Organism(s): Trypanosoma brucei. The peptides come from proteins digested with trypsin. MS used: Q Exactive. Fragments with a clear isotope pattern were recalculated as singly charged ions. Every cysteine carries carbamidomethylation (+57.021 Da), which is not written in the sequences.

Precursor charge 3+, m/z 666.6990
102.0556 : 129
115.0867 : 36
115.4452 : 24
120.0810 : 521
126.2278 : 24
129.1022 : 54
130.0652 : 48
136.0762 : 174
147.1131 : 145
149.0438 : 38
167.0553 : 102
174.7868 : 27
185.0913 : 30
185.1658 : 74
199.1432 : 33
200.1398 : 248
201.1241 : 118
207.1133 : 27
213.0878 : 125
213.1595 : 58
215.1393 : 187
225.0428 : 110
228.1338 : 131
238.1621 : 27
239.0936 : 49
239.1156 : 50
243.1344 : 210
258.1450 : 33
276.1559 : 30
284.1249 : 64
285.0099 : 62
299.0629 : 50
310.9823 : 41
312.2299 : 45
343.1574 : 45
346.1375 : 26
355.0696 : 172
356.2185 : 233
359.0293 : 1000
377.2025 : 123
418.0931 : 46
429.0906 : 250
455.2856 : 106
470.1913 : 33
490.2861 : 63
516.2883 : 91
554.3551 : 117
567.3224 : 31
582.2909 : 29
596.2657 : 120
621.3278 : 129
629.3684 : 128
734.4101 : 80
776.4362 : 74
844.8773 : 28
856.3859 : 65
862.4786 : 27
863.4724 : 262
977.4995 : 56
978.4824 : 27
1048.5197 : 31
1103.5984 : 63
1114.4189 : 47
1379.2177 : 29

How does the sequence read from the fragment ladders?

Taking the precursor at m/z 666.6990 with its charge of 3+, we get a neutral mass of 1997.075 Da.

y series, read from the C-terminus, beginning at water plus a proton (19.018):
y1 147.1131: +128.0953 = K
y2 276.1559: +129.0428 = E
y3 377.2025: +101.0466 = T
y4 490.2861: +113.0836 = L/I
y5 621.3278: +131.0417 = M
y6 734.4101: +113.0823 = L/I
y7 862.4786: +128.0685 = Q
y8 977.4995: +115.0209 = D
Spacing between the final y ion and MH+: 1020.58 = an open gap

Series: b; read from: N-terminus; start: a proton (1.007):
b2 243.1344: +242.1271 = a gap that fits E + L/I, or K + N (order open)
b3 356.2185: +113.0841 = L/I
b4 455.2856: +99.0671 = V
b5 554.3551: +99.0695 = V

Across the two ladders, b 554.3551 to the complement of y 977.4995: 467.24 = an open gap

These steps get as far as [242.1271]LVV[467.24]DQLMLTEK, leaving the gaps open. L stands for leucine or isoleucine, which have the same mass.

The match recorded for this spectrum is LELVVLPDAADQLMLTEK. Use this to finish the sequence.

242.1271 = LE (calculated 242.127)
467.24 = LPDAA (calculated 467.238)
Whole peptide: calculated 1997.075 Da, measured 1997.075.

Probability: 0.99
Peak labels: 147.1131 (y1), 276.1559 (y2), 377.2025 (y3), 490.2861 (y4), 621.3278 (y5), 734.4101 (y6), 862.4786 (y7), 977.4995 (y8), 243.1344 (b2), 356.2185 (b3), 455.2856 (b4), 554.3551 (b5), 129.1022 (y1-H2O), 258.1450 (y2-H2O), 215.1393 (a2), 284.1249 (internal PDA), 312.2299 (internal LVV), 470.1913 (internal PDAAD), 102.0556 (Imm-E)